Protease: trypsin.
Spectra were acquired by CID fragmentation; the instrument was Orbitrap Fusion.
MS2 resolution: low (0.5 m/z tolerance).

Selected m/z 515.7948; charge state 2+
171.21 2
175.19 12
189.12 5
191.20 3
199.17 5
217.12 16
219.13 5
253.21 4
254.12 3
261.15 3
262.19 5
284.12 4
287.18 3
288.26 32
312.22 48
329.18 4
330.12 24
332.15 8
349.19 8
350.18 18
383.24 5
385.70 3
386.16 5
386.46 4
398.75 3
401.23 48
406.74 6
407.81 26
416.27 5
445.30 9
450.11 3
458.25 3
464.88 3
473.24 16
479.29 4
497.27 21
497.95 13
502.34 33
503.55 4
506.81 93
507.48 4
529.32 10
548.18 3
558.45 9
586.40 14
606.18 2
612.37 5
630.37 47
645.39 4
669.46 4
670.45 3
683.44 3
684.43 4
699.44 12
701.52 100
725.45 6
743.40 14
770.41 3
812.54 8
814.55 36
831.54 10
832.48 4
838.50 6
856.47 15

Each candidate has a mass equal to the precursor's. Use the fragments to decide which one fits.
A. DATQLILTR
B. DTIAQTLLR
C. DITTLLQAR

Candidate B, DTIAQTLLR.

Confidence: confident
What each peak is:
175.19 → y1+
288.26 → y2+
502.34 → y4+
701.52 → y6+
814.55 → y7+
407.81 → y7++
217.12 → b2+
330.12 → b3+
529.32 → b5+
743.40 → b7+
856.47 → b8+
683.44 → y6-H2O+
684.43 → y6-NH3+
199.17 → b2-H2O+
312.22 → b3-H2O+
725.45 → b7-H2O+
838.50 → b8-H2O+
189.12 → a2+
401.23 → b4+ or y3+
630.37 → y5+ or b6+
506.81 → parent-H2O++